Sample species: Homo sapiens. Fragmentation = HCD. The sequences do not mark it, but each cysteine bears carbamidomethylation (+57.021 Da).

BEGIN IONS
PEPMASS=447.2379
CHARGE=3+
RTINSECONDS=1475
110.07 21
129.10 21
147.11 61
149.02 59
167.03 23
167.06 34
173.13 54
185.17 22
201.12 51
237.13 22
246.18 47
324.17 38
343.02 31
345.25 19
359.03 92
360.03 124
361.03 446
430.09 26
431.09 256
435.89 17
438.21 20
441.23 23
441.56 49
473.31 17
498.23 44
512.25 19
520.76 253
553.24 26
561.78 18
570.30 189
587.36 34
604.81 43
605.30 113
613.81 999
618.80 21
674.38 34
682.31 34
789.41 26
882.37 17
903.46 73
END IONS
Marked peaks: 613.81 is y11++ | 520.76 is y9++ | 570.30 is y10++ | 605.30 is y11-NH3++ | 903.46 is y8 | 147.11 is y1 | 173.13 is y3++ | 201.12 is b2 | 441.56 is parent-NH3+++ | 246.18 is y2 | 498.23 is b9++ | 604.81 is y11-H2O++ | 324.17 is internal SVH | 674.38 is y6 | 587.36 is y5 | 789.41 is y7 | 441.23 is parent-H2O+++ | 237.13 is internal VH | 110.07 is imm. H | 129.10 is y1-H2O | 438.21 is internal SVHN | 345.25 is y3 | 512.25 is y9-NH3++ | 561.78 is y10-NH3++ | 473.31 is y4
Peptide call: ISVHNDSNQVVK
Posterior probability: 0.99
Lower-ranked matches: none close
PTMs: none; Calculated monoisotopic mass: 1338.6892 Da; Explained intensity: 65%; Species: Homo sapiens; Neutral mass: 1338.692 Da